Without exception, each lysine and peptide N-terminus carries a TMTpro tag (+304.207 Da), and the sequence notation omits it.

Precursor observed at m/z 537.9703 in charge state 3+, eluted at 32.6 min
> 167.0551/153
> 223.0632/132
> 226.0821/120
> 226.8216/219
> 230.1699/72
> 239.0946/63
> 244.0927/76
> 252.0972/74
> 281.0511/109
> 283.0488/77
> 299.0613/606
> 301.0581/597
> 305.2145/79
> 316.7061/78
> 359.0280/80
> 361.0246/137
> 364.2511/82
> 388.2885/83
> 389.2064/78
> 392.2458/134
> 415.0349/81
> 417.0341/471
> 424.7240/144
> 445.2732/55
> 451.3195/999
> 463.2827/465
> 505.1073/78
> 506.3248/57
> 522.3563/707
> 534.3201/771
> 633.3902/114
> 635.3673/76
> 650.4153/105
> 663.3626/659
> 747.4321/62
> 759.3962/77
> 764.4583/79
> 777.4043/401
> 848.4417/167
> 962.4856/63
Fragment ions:
y1 451.3195
y2 522.3563
y3 650.4153
y4 764.4583
b1 392.2458
b2 463.2827
b3 534.3201
b4 663.3626
b5 777.4043
b6 848.4417
b7 962.4856
y3-NH3 633.3902
y4-NH3 747.4321
b2-H2O 445.2732
b5-H2O 759.3962
a1 364.2511
a3 506.3248
a4 635.3673
internal EN-H2O 226.0821
internal EN 244.0927
intact tag 305.2145
Top hit: SAAENANQAK - 99%
Modified residues: only the fixed ones; Elemental formula: C55[13C]14H116N16[15N]4O23; Theoretical neutral mass: 1610.8873 Da; Error: +1.1 ppm; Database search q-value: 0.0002; Measured neutral mass: 1610.889 Da; Order not fixed by the main ion series: none

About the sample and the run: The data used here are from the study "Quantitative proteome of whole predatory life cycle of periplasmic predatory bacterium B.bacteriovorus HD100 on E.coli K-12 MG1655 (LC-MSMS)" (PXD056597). The sample analysed here came from Bdellovibrio bacteriovorus HD100. Sample conditions: strain: HD100 and K-12 MG1655; material: cell pellet; genotype: wild type; medium: Ca/HEPES buffer. Enzyme used for proteolysis: trypsin. Data were collected on Orbitrap Fusion Lumos.